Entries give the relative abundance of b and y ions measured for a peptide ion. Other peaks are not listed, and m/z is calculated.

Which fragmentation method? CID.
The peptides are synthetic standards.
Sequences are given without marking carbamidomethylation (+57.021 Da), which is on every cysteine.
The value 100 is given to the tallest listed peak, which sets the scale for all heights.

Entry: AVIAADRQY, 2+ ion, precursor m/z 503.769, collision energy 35
171.113: 12 [b2]
182.081: 12 [y1]
284.197: 28 [b3]
310.140: 6 [y2]
355.234: 25 [b4]
362.175: 2 [y6^2]
413.233: 16 [b8^2]
418.717: 100 [y7^2]
426.271: 29 [b5]
466.241: 9 [y3]
468.251: 7 [y8^2]
541.298: 4 [b6]
581.268: 36 [y4]
652.305: 56 [y5]
697.399: 17 [b7]
723.342: 63 [y6]
825.458: 49 [b8]
836.426: 37 [y7]

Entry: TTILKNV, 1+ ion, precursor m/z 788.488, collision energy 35
316.187: 38 [b3]
360.224: 25 [y3]
429.271: 71 [b4]
473.308: 22 [y4]
557.366: 30 [b5]
586.392: 8 [y5]
671.409: 100 [b6]
687.440: 1 [y6]

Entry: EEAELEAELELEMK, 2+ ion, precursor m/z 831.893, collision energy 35
259.092: 2 [b2]
278.153: 9 [y2]
330.130: 4 [b3]
407.196: 17 [y3]
459.172: 5 [b4]
520.280: 28 [y4]
572.256: 11 [b5]
602.810: 2 [y10^2]
649.323: 35 [y5]
667.331: 5 [y11^2]
701.299: 23 [b6]
702.850: 9 [y12^2]
762.407: 44 [y6]
767.371: 7 [y13^2]
772.336: 15 [b7]
891.449: 42 [y7]
901.379: 15 [b8]
962.486: 100 [y8]
1014.463: 21 [b9]
1091.529: 86 [y9]
1143.505: 20 [b10]
1204.613: 52 [y10]
1256.589: 24 [b11]
1333.656: 12 [y11]
1385.632: 16 [b12]
1404.693: 12 [y12]
1516.672: 10 [b13]

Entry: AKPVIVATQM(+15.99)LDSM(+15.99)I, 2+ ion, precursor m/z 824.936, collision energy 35
279.137: 9 [y2]
366.169: 16 [y3]
396.261: 9 [b4]
481.196: 16 [y4]
509.345: 32 [b5]
594.280: 11 [y5]
608.413: 91 [b6]
642.355: 5 [b12^2]
679.450: 66 [b7]
685.871: 7 [b13^2]
741.316: 45 [y6]
759.389: 64 [b14^2]
780.498: 50 [b8]
789.417: 18 [y14^2]
869.374: 25 [y7]
908.556: 27 [b9]
970.422: 52 [y8]
1041.459: 100 [y9]
1055.592: 25 [b10]
1140.527: 68 [y10]
1168.676: 39 [b11]
1253.612: 25 [y11]
1283.703: 61 [b12]
1352.680: 2 [y12]
1370.735: 20 [b13]
1449.733: 57 [y13]

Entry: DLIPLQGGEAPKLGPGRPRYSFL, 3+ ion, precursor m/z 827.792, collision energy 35
342.202: 1 [b3]
779.946: 1 [y14^2]
872.978: 3 [y16^2]
901.489: 16 [y17^2]
965.518: 10 [y18^2]
1022.060: 3 [y19^2]
1070.587: 100 [y20^2]

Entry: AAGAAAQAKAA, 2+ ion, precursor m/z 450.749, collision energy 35
143.081: 7 [b2]
161.092: 12 [y2]
200.103: 5 [b3]
244.645: 2 [y5^2]
271.140: 9 [b4]
280.164: 2 [y6^2]
342.177: 14 [b5]
351.201: 9 [y8^2]
360.224: 13 [y4]
370.706: 38 [b9^2]
406.225: 100 [b10^2]
413.214: 13 [b6]
415.230: 13 [y10^2]
488.283: 8 [y5]
541.273: 39 [b7]
559.320: 22 [y6]
612.310: 10 [b8]
630.357: 30 [y7]
701.394: 7 [y8]
740.405: 26 [b9]
758.416: 4 [y9]
811.442: 5 [b10]

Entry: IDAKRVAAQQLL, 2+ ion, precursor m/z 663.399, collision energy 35
229.118: 2 [b2]
245.186: 3 [y2]
300.155: 2 [b3]
373.245: 4 [y3]
413.251: 2 [b8^2]
428.250: 1 [b4]
477.280: 5 [b9^2]
501.303: 4 [y4]
513.825: 3 [y9^2]
541.309: 35 [b10^2]
549.343: 100 [y10^2]
572.340: 5 [y5]
584.352: 52 [b5]
597.851: 94 [b11^2]
606.857: 11 [y11^2]
643.377: 2 [y6]
683.420: 8 [b6]
742.446: 21 [y7]
754.457: 25 [b7]
825.494: 17 [b8]
898.547: 8 [y8]
953.553: 23 [b9]
1081.611: 8 [b10]
1097.679: 1 [y10]

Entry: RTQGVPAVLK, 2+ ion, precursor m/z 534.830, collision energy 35
258.156: 2 [b2]
260.197: 28 [y2]
320.182: 6 [b6^2]
355.701: 9 [b7^2]
359.265: 6 [y3]
405.235: 13 [b8^2]
406.255: 4 [y8^2]
443.236: 17 [b4]
461.777: 4 [b9^2]
527.355: 28 [y5]
542.305: 26 [b5]
626.424: 9 [y6]
710.394: 38 [b7]
809.463: 100 [b8]
912.551: 4 [y9]
922.547: 64 [b9]